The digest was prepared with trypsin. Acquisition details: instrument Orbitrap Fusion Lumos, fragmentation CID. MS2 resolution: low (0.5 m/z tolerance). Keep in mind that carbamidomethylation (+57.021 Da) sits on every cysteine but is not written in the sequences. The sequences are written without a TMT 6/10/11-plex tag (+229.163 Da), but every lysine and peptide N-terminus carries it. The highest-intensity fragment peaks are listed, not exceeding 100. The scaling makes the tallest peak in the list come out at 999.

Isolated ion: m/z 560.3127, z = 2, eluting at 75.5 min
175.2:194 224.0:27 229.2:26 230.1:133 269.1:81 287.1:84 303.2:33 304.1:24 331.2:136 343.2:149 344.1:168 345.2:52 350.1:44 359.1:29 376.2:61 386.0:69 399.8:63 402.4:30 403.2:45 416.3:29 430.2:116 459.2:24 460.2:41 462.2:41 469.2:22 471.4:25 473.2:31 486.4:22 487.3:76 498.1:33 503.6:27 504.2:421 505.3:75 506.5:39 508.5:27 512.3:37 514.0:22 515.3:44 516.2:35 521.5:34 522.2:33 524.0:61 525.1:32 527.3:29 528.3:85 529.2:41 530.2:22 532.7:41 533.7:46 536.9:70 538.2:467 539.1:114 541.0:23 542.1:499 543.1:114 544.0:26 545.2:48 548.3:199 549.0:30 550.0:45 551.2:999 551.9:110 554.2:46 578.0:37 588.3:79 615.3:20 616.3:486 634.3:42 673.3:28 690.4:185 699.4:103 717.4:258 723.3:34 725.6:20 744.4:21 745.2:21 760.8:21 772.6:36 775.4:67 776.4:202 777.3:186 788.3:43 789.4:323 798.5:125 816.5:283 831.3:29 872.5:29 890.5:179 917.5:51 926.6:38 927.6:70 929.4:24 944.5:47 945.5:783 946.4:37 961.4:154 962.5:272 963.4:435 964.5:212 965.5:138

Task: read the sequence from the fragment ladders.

Neutral precursor mass: 1118.611 Da, from m/z 560.3127 at charge 2+.

y series | from C-terminus | start H2O + H+ (19.018):
y1 175.2: +156.2 = R
y3 403.2: +228.0 = a gap that fits D + L/I, or E + V, or M + P, or N + N (order open)
y4 504.2: +101.0 = T
y? 690.4: +186.2 = a gap that fits W, or A + D, or E + G, or S + V (order open)
y? 789.4: +99.0 = V
Delta mass, final y ion to intact peptide (MH+): 330.2 = T with the terminal +229.16

From a start of one proton (1.007), the b ions read from the N-terminal end:
b1 331.2: +330.2 = T with the terminal +229.16
b2 430.2: +99.0 = V
b? 616.3: +186.1 = a gap that fits W, or A + D, or E + G, or S + V (order open)
b? 717.4: +101.1 = T
b? 816.5: +99.1 = V
b? 945.5: +129.0 = E
Between the last b ion and the whole peptide (MH+ - H2O): 156.1 = R

Together the steps give TV<gap 186.1>TVER, with each open stretch written as its mass.

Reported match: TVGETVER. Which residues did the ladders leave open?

GE weighs 186.064, for the gap of 186.1.
Its calculated mass is 1118.613 Da, and the precursor gives 1118.611.

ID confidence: 99%
Fragment ions: 175.2 (y1); 287.1 (y2-17); 303.2 (a1); 331.2 (b1); 403.2 (y3); 430.2 (b2); 459.2 (a3); 504.2 (y4); 505.3 (y4 13C); 551.2 (p-18(2+)); 615.3 (y5-18); 616.3 (b4); 673.3 (y6-17); 690.4 (y6); 699.4 (b5-18); 717.4 (b5); 789.4 (y7); 798.5 (b6-18); 816.5 (b6); 945.5 (b7); 946.4 (b7 13C)